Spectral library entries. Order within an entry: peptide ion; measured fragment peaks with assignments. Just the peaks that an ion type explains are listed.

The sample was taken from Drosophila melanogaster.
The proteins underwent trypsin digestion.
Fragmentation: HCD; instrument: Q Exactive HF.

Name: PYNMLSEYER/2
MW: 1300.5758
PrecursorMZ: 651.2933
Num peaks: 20
102.0553 5 imm E
136.0757 27 imm Y
175.1192 26 y1+
201.1238 13 internal LS
218.0956 3 internal NM-CO
233.1285 100 a2+
246.0920 4 internal NM
261.1235 29 b2+
375.1662 54 b3+
450.2016 4 y3-NH3+
467.2261 13 y3+
478.2111 4 a4+
506.2041 8 b4+
596.2681 5 y4+
683.2996 50 y5+
796.3843 50 y6+
927.4271 30 y7+
1024.4448 9 y8-NH3+
1041.4690 95 y8+
1204.5239 38 y9+
Confidence: 0.99

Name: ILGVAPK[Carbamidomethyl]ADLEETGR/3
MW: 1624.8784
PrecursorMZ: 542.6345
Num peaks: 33
129.1026 27 internal GV-CO
141.1024 10 internal AP-CO
143.1190 2 internal LG-CO
157.0977 18 internal GV
169.0976 10 internal AP
171.1132 3 internal LG
175.1196 7 y1+
199.1810 67 a2+
215.1385 2 internal LE-CO
227.1758 18 b2+
228.1349 7 internal GVA
243.1327 2 internal LE
270.1817 7 internal LGV
283.1767 14 internal PK[Carbamidomethyl]
284.1987 9 b3+
333.1894 11 y3+
341.2190 3 internal LGVA
354.2147 8 internal APK[Carbamidomethyl]
462.2329 12 y4+
469.2415 6 internal PK[Carbamidomethyl]AD
538.2734 20 y9++
586.8002 100 y10++
591.2733 8 y5+
622.3187 40 y11++
700.3659 17 y13++
704.3582 22 y6+
711.3679 2 internal PK[Carbamidomethyl]ADLE
756.9070 6 y14++
819.3864 18 y7+
890.4244 50 y8+
1075.5477 14 y9+
1172.5920 44 y10+
1243.6323 8 y11+
Confidence: 0.90

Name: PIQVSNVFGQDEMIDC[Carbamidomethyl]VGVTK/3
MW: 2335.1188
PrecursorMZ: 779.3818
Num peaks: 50
183.1486 29 a2+
186.0861 12 internal GQ
200.1392 5 internal QV-CO
201.1234 9 internal VT
205.0970 7 internal FG
211.1443 20 b2+
227.0665 6 internal DE-H2O
228.1320 7 internal QV
230.1492 10 y2-H2O+
232.1095 5 internal C[Carbamidomethyl]V-CO
242.1504 7 internal IQ
244.0914 10 internal QD
245.0765 41 internal DE
248.1602 68 y2+
260.1053 6 internal C[Carbamidomethyl]V
276.0667 7 internal DC[Carbamidomethyl]
301.1131 32 internal GQD
301.1486 8 internal VSN
317.1264 5 internal C[Carbamidomethyl]VG
333.1548 11 internal FGQ
339.2029 88 b3+
347.2299 10 y3+
376.1176 9 internal DEM
404.2505 76 y4+
410.2743 6 a4+
432.1518 10 internal DC[Carbamidomethyl]VG
438.2727 41 b4+
448.1813 30 internal FGQD
503.3184 26 y5+
525.3027 10 b5+
621.3347 21 b6-H2O+
622.3264 11 b6-NH3+
639.3459 59 b6+
663.3510 49 y6+
710.4174 18 a7+
720.4009 6 b7-H2O+
721.3860 25 b7-NH3+
738.4148 100 b7+
868.4482 19 b8-NH3+
885.4833 36 b8+
891.4623 92 y8+
942.4974 8 b9+
1022.5069 59 y9+
1070.5599 6 b10+
1133.5260 9 y10-H2O+
1151.5425 21 y10+
1185.5986 6 b11+
1266.5627 31 y11+
1314.6222 9 b12+
1451.6506 9 y13+
Confidence: 0.99

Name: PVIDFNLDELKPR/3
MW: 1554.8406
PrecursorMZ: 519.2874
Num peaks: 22
120.0814 72 imm F
169.1335 100 a2+
175.1189 24 y1+
197.1287 45 b2+
272.1727 57 y2+
377.1443 10 internal DFN
400.2658 25 y3+
425.2385 10 b4+
490.2277 7 internal IDFN
513.3522 33 y4+
566.3083 9 y9++
572.3101 6 b5+
623.8262 10 y10++
642.3961 35 y5+
680.3625 10 y11++
686.3515 7 b6+
757.4257 58 y6+
870.5051 19 y7+
967.5169 5 y8-NH3+
984.5482 20 y8+
1131.6077 7 y9+
1246.6400 19 y10+
Confidence: 0.99

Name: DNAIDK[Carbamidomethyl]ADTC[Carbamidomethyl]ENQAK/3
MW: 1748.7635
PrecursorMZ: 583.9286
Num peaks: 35
129.1025 48 y1-H2O+
130.0866 35 y1-NH3+
133.0433 6 imm C(cam)
147.1130 50 y1+
202.0824 14 a2+
212.0668 30 b2-H2O+
213.0501 22 b2-NH3+
218.1497 18 y2+
230.0774 100 b2+
243.1092 5 internal NQ
283.1029 6 b3-H2O+
284.0900 8 b3-NH3+
301.1136 29 b3+
301.1504 12 internal DK[Carbamidomethyl]
329.1834 5 y3-NH3+
346.2065 4 y3+
372.1891 7 internal DK[Carbamidomethyl]A
375.1655 5 y6++
443.2239 5 y4-NH3+
460.2511 24 y4+
487.2131 22 internal DK[Carbamidomethyl]AD
589.2964 30 y5+
602.2809 5 y10-H2O++
611.2813 28 y10++
659.7888 12 y11-H2O++
660.2831 13 y11-NH3++
668.7943 63 y11++
725.3351 15 y12++
749.3230 25 y6+
752.3464 6 y13-NH3++
850.3738 32 y7+
947.3907 5 y8-H2O+
965.3940 39 y8+
1019.4137 21 y9-NH3+
1036.4379 45 y9+
Confidence: 0.90